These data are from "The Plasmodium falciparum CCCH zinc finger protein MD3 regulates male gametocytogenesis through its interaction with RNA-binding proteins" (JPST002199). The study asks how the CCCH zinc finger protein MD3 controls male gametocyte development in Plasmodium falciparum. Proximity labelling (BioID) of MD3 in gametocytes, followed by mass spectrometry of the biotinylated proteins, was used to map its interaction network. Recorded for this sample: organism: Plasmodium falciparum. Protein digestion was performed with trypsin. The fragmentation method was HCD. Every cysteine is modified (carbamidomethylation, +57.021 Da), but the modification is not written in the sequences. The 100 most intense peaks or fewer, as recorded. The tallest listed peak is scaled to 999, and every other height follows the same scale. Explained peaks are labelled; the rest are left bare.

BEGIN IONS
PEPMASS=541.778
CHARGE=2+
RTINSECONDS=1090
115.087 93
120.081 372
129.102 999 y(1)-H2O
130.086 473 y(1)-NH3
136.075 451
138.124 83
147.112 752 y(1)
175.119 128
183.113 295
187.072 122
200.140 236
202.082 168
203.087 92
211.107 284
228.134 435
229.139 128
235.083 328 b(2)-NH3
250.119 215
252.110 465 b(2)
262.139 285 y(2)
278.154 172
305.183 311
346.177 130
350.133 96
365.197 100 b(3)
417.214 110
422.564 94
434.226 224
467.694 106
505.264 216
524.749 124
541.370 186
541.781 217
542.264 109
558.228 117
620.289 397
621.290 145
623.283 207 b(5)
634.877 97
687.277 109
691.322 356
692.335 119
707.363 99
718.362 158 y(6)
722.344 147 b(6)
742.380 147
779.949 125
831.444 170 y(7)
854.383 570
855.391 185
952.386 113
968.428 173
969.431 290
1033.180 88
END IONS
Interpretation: NHLEEVVDK [very strong]
Mods: none
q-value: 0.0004
Neutral mass: 1081.541 Da
Residues whose order the peaks leave open: N1-H2